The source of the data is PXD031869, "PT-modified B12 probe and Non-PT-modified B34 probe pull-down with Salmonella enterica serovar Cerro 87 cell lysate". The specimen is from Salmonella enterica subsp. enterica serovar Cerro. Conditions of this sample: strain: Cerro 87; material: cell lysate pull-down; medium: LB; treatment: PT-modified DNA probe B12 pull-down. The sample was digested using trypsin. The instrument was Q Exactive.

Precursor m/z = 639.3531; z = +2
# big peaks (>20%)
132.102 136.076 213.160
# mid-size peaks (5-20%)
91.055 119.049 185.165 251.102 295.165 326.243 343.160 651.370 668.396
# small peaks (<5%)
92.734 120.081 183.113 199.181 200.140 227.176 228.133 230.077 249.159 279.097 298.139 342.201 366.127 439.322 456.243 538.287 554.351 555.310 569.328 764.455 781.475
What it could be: {"VLLLDNLSDYI": "almost certain"}
Molecular formula: C59H96N12O19
Theoretical neutral mass: 1276.6915 Da
Precursor error: +0.1 ppm
Matched intensity: 90%
Backbone bonds with an ion: 8 of 10
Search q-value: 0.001
Termini: one end was not made by the enzyme
Interpreted peaks: 132.102 y1 | 136.076 immonium Y | 185.165 a2 | 199.181 int LL-CO | 200.140 int NL-CO | 213.160 b2 | 227.176 int LL | 228.133 int NL | 230.077 int DN | 251.102 int DY-CO | 279.097 int DY | 295.165 y2 | 326.243 b3 | 342.201 int LLD | 343.160 int LDN | 366.127 int SDY | 439.322 b4 | 456.243 int LLDN | 554.351 b5 | 651.370 b6-NH3 | 668.396 b6 | 764.455 b7-NH3 | 781.475 b7